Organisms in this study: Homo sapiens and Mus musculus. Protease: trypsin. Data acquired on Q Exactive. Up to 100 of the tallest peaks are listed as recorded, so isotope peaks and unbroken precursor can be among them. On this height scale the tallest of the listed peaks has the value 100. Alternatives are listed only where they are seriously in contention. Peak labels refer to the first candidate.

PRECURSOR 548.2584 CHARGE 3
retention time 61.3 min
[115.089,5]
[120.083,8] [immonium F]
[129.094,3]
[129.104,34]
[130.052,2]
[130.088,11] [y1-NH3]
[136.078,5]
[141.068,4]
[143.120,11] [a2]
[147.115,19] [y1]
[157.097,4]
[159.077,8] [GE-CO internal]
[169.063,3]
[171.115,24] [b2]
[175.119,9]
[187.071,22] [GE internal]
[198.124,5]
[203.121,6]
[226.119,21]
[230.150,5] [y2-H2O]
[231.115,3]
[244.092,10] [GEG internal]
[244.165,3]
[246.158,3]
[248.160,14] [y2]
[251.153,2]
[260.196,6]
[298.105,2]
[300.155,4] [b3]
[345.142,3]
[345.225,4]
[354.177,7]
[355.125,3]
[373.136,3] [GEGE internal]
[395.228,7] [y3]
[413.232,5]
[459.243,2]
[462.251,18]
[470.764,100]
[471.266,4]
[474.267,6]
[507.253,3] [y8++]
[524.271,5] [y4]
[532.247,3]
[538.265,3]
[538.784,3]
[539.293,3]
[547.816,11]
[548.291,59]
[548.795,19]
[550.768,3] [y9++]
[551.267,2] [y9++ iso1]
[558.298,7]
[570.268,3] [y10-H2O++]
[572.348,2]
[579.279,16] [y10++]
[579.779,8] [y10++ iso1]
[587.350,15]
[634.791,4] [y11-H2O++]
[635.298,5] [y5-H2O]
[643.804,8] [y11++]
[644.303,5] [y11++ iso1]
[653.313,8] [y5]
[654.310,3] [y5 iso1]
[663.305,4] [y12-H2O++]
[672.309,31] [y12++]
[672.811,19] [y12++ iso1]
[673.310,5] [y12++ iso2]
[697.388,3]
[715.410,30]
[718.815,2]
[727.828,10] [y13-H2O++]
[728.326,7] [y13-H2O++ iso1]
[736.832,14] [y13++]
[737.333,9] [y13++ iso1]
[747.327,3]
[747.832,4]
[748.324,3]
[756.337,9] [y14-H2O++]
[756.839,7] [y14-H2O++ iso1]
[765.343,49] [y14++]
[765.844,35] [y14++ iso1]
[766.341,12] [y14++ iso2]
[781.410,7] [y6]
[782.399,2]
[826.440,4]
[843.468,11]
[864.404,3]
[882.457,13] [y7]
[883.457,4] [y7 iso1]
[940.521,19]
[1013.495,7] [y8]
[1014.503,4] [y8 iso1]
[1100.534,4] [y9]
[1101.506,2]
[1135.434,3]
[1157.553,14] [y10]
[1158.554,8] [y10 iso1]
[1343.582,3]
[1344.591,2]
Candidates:
- LGEGEGSMTKEEFTK (99%)
Elemental formula: C69H111N17O27S
Precursor error: -1.4 ppm
Share of listed intensity explained: 50%
Bond coverage: 14 of 14
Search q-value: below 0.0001